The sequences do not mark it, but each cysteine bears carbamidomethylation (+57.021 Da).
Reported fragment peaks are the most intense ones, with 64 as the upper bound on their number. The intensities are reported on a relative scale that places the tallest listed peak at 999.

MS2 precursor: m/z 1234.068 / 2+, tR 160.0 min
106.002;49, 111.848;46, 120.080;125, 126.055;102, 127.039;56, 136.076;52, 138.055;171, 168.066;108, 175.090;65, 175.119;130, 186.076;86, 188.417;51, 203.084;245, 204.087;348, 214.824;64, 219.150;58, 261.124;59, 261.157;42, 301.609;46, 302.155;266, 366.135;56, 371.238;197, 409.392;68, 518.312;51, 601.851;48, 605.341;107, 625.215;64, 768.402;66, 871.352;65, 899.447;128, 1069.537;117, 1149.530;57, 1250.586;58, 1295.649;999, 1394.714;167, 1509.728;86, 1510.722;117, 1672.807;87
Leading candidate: MAVFSDGSYDVPEGLMYSFPVR
ID confidence: 99%
PTMs: none
Formula: C112H163N25O34S2
Theoretical neutral mass: 2466.1236 Da
Matched intensity: 64%
Bond coverage: 13 of 21
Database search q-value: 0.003
Ions assigned:
- 175.119: y1
- 371.238: y3
- 518.312: y4
- 605.341: y5
- 768.402: y6
- 899.447: y7
- 1069.537: y9
- 1295.649: y11
- 1394.714: y12
- 1509.728: y13
- 1672.807: y14
- 203.084: b2
- 302.155: b3
- 175.090: a2
- 120.080: imm F
- 136.076: imm Y
- 1510.722: y13 isotope

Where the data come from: Taxonomy: Dreissena rostriformis bugensis. Proteolysis: trypsin. The peptides were measured on Q Exactive HF-X.